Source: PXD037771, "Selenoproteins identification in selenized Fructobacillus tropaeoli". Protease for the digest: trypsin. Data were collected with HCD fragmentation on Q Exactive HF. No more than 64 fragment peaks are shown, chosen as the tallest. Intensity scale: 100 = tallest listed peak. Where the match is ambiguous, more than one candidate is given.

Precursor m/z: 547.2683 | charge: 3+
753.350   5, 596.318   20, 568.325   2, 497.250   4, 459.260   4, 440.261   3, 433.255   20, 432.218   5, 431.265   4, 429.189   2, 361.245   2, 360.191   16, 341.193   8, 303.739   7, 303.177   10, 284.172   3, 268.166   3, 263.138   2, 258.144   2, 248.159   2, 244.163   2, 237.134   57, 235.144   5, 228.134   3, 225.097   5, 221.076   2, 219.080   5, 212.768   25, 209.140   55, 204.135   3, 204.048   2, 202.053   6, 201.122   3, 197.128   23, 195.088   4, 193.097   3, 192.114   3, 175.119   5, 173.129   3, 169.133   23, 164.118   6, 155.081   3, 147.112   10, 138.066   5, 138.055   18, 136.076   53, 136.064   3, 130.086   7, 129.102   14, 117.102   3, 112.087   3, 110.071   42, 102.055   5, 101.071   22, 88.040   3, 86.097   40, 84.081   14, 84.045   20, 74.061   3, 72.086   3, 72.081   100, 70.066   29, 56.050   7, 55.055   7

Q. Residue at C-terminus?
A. K, that is, lysine.

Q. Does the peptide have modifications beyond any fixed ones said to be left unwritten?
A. Affirmative: oxidation on M10.

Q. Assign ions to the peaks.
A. 70.066 [P immonium]; 72.081 [V immonium]; 74.061 [y1^2]; 84.045 [Q-NH3 immonium]; 84.081 [K-NH3 immonium]; 88.040 [D immonium]; 101.071 [Q immonium]; 110.071 [H immonium]; 129.102 [y1-H2O]; 130.086 [y1-NH3]; 136.076 [Y immonium]; 147.112 [y1]; 169.133 [VP-CO internal]; 195.088 [GH internal]; 197.128 [VP internal]; 209.140 [a2]; 228.134 [VQ internal]; 235.144 [VY-CO internal]; 237.134 [b2]; 263.138 [VY internal]; 284.172 [y2]; 341.193 [y3]; 360.191 [PVY internal]; 433.255 [b4]; 440.261 [y4]; 459.260 [VPVY internal]; 568.325 [a5]; 596.318 [b5]; 753.350 [y7-CH4SO]

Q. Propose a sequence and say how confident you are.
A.
  HVPVYVQDDM[+15.9949]VGHK: confident

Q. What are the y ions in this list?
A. y1, y2, y3 and y4.

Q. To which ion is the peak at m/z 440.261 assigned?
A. m/z 440.261 represents y4, namely the last 4 residues (VGHK), charge 1+.

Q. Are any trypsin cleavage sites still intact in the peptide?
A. Zero.

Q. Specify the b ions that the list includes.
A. b2, b4 and b5.